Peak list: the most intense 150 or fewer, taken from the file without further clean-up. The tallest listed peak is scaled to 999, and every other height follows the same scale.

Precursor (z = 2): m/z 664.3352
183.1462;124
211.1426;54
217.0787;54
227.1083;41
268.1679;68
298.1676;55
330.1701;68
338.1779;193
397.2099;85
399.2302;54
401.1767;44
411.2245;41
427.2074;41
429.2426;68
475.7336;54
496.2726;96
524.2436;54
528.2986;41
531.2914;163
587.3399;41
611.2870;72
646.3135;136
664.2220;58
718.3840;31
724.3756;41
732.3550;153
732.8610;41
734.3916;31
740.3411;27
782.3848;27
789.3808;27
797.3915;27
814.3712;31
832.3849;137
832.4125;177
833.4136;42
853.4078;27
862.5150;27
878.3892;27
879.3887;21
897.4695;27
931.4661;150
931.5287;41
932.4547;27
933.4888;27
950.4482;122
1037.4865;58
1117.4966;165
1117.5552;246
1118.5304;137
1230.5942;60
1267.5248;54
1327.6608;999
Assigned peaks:
531.2914  y4
646.3135  y5
832.3849  y6
931.4661  y7
1230.5942  y10
211.1426  b2
268.1679  b3
397.2099  b4
496.2726  b5
797.3915  b7
814.3712  y6-18
183.1462  a2
1327.6608  precursor
Best candidate: PIGEVWDEINR
Reliability: 99%
Lower-ranked matches: none close
Modified residues: none; Formula: C59H90N16O19; Monoisotopic mass: 1326.6568 Da; Mass error: -0.7 ppm; Cleavages seen: 7 of 10; Observed mass: 1326.656 Da; Residues the ladder does not order: E8-R11

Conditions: Sample conditions: organism: Mycobacterium bovis BCG; medium: Sauton medium; extract: SDS-PAGE gel band, in-gel trypsin digest. Digestion protease: trypsin. Instrument of acquisition: TripleTOF 5600.